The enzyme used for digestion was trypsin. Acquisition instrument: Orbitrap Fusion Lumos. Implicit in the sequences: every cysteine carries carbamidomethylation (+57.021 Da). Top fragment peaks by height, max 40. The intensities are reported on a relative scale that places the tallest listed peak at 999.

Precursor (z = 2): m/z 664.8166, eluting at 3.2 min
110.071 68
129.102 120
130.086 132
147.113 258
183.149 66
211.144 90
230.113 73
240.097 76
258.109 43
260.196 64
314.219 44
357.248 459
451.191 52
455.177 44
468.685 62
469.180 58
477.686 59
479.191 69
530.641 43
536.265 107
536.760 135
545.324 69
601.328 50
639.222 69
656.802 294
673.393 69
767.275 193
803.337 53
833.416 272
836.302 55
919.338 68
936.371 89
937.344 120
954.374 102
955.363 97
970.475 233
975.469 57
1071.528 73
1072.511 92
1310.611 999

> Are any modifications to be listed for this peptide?
No, none to report.

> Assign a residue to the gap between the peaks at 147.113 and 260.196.
The separation is 113.083, consistent with leucine or isoleucine (L/I) at residue mass 113.084.

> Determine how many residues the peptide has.
It has 11 residues.

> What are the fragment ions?
y1	147.113
y2	260.196
y3	357.248
y5	545.324
y6	673.393
y7	833.416
y8	970.475
y9	1071.528
y9^2+	536.265
b2	258.109
y1-H2O	129.102
y1-NH3	130.086
b2-H2O	240.097
b4-NH3	479.191
b5-NH3	639.222
b6-NH3	767.275
b8-H2O	954.374
b8-NH3	955.363
b8-H2O^2+	477.686
a2	230.113
int. PL-CO	183.149
int. PL	211.144
imm H	110.071

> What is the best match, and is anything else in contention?
QETHCQSTPLK
Certainty: 99%

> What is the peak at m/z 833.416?
The peak at m/z 833.416 belongs to y7, i.e. the last 7 residues (CQSTPLK), charge 1+.

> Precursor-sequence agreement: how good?
Calc. m/z 664.8168, error -0.3 ppm.

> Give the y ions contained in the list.
y1, y2, y3, y5, y6, y7, y8 and y9.